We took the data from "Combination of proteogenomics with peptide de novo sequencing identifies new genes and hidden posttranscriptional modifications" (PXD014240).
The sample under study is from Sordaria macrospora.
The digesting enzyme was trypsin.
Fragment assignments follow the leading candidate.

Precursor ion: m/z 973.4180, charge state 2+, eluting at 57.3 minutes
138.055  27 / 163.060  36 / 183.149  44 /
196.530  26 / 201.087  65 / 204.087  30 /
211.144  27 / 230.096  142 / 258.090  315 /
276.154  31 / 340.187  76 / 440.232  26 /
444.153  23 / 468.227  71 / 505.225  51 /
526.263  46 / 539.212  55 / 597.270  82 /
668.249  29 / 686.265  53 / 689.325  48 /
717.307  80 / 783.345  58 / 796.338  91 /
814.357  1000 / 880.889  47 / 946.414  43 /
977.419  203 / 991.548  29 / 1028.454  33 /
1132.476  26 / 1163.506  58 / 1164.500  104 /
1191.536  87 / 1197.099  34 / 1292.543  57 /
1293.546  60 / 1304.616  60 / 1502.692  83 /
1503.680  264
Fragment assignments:
- int. PI-CO, 183.149
- int. PI, 211.144
- int. PC[Carbamidomethyl]-CO, 230.096
- int. PC[Carbamidomethyl], 258.090
- y2+, 276.154
- int. PIE, 340.187
- b4+, 444.153
- int. PC[Carbamidomethyl]PI, 468.227
- y4+, 505.225
- int. PIEW, 526.263
- int. PPDND, 539.212
- int. PC[Carbamidomethyl]PIE, 597.270
- int. PPDNDE, 668.249
- int. PIEWY, 689.325
- y6+, 717.307
- b7+, 783.345
- y7-H2O+, 796.338
- y7+, 814.357
- y8+, 977.419
- b9+, 1132.476
- y9+, 1163.506
- y10+, 1292.543
- y10+ iso1, 1293.546
- y12+, 1502.692
Putative IDs:
1) GEPC[Carbamidomethyl]PIEWYPPDNDEK: 0.99
Mods: carbamidomethylation on C4; Explained intensity: 74%; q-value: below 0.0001; Taxon: Sordaria macrospora; Residues whose order the peaks leave open: G1-C4, P5-I6, P11-D12, N13-D14, E15-K16